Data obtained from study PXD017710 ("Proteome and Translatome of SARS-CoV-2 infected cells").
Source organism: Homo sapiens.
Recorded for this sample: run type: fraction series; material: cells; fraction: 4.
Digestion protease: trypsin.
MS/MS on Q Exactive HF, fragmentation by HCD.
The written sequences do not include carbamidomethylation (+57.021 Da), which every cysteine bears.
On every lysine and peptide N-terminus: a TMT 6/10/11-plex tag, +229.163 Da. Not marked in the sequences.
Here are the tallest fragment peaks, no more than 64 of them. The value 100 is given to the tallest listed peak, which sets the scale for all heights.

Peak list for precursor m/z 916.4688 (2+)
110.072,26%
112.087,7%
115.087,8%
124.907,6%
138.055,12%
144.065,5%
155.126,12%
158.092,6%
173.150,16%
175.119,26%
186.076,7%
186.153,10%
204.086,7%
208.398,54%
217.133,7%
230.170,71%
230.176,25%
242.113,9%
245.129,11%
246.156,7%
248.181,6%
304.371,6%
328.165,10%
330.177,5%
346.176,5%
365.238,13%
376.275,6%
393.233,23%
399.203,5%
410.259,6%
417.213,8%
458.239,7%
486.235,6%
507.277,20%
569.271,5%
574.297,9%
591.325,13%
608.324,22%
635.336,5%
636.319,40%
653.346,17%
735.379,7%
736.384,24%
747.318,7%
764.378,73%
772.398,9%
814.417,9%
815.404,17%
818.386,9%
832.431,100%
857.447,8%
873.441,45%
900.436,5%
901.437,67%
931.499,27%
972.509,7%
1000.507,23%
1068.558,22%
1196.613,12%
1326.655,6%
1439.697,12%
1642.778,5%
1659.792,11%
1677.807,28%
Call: YNEQHVPGSPFTAR 0.99
Modifications: only the fixed ones
Monoisotopic mass: 1830.9216 Da
Bonds covered: 10 of 13
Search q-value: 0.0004
Protein match: Filamin-A (FLNA, P21333)
Observed mass: 1830.923 Da
Peaks accounted for:
m/z 110.072: imm(H)
m/z 112.087: imm(R-NH3)
m/z 158.092: y1-NH3
m/z 175.119: y1
m/z 217.133: int(PF-CO)
m/z 230.170: whole tag
m/z 242.113: int(PGS)
m/z 245.129: int(PF)
m/z 246.156: y2
m/z 328.165: int(PFT-H2O)
m/z 330.177: y3-NH3
m/z 346.176: int(PFT)
m/z 365.238: a1
m/z 393.233: b1
m/z 417.213: int(PFTA)
m/z 486.235: int(PGSPF)
m/z 507.277: b2
m/z 574.297: y5-NH3
m/z 591.325: y5
m/z 608.324: a3
m/z 636.319: b3
m/z 735.379: y7
m/z 736.384: a4
m/z 764.378: b4
m/z 814.417: y8-H2O
m/z 815.404: y8-NH3
m/z 832.431: y8
m/z 873.441: a5
m/z 901.437: b5
m/z 931.499: y9
m/z 972.509: a6
m/z 1000.507: b6
m/z 1068.558: y10
m/z 1196.613: y11
m/z 1439.697: y13